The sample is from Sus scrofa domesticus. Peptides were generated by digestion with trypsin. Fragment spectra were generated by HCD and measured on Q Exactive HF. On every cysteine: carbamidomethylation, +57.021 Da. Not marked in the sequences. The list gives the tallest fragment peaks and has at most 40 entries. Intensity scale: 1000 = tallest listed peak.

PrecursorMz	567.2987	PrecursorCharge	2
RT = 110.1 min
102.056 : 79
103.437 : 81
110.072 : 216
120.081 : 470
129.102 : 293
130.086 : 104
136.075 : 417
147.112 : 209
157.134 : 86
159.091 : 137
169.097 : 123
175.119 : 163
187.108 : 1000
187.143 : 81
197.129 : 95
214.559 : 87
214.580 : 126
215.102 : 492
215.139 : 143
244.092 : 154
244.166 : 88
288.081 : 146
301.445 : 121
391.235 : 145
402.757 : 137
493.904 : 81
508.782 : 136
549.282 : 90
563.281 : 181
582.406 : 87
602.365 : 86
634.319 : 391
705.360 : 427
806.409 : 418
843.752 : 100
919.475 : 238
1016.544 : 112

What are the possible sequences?
DVITAAGDMLK, firm

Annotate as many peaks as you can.
a2: 187.11
b2: 215.10
y7: 705.36
y8: 806.41
y6: 634.32
y1-H2O: 129.10
y9: 919.48
y1: 147.11
y5: 563.28
internal AGD: 244.09
y3: 391.24
internal IT: 215.14
y1-NH3: 130.09
internal IT-H2O: 197.13
internal IT-CO: 187.14

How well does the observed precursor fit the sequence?
The theoretical value, m/z 567.2972, yields a relative error of +2.7 ppm.

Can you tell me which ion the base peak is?
The peak at m/z 187.108 comes from a2, that is, the first 2 residues (DV), charge 1+, minus CO.

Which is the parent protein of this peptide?
Prosaposin (A0A8D1VTM6), residues 119 to 129 (not unique: other genes encoding it, 24).